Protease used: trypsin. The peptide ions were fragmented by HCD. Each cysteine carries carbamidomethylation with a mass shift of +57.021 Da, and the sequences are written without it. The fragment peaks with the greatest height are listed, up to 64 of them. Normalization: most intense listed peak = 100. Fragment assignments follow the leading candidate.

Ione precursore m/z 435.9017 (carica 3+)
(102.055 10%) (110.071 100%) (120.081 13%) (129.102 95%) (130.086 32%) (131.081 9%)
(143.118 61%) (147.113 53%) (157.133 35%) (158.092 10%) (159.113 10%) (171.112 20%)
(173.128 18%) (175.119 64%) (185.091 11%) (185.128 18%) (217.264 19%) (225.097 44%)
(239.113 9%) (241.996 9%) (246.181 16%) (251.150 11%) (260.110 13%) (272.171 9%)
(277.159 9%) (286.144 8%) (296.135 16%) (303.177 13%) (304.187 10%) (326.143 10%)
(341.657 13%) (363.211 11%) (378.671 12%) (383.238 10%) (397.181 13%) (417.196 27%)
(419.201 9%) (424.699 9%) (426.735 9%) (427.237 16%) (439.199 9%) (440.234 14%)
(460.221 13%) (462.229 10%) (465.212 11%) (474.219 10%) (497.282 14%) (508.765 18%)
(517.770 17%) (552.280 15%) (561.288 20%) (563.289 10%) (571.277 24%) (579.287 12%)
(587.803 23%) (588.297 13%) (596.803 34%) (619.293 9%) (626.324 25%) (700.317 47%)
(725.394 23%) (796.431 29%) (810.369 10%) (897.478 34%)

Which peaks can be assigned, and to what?
| m/z | ion |
|---|---|
| 147.11 | y1 |
| 246.18 | y2 |
| 383.24 | y3 |
| 497.28 | y4 |
| 626.32 | y5 |
| 725.39 | y6 |
| 796.43 | y7 |
| 897.48 | y8 |
| 517.77 | y9²⁺ |
| 561.29 | y10²⁺ |
| 596.80 | y11²⁺ |
| 185.13 | b2 |
| 462.23 | b9²⁺ |
| 129.10 | y1-H2O |
| 130.09 | y1-NH3 |
| 440.23 | y8-H2O²⁺ |
| 508.77 | y9-H2O²⁺ |
| 552.28 | y10-H2O²⁺ |
| 587.80 | y11-H2O²⁺ |
| 588.30 | y11-NH3²⁺ |
| 563.29 | b6-H2O |
| 157.13 | a2 |
| 143.12 | int. AV-CO |
| 171.11 | int. AV |
| 225.10 | int. SH |
| 239.11 | int. HT |
| 296.14 | int. ASH |
| 326.14 | int. SHT |
| 397.18 | int. ASHT |
| 102.06 | immonium E |
| 110.07 | immonium H |

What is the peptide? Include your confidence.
{"LASHTAVENHVK": "99%"}

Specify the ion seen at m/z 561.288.
The ion at m/z 561.288 is y10²⁺, corresponding to the last 10 residues (SHTAVENHVK), charge 2+.

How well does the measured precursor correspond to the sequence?
Calculation gives m/z 435.9018, hence an error of -0.3 ppm.

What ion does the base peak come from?
m/z 110.071, ion immonium H, the immonium ion of histidine.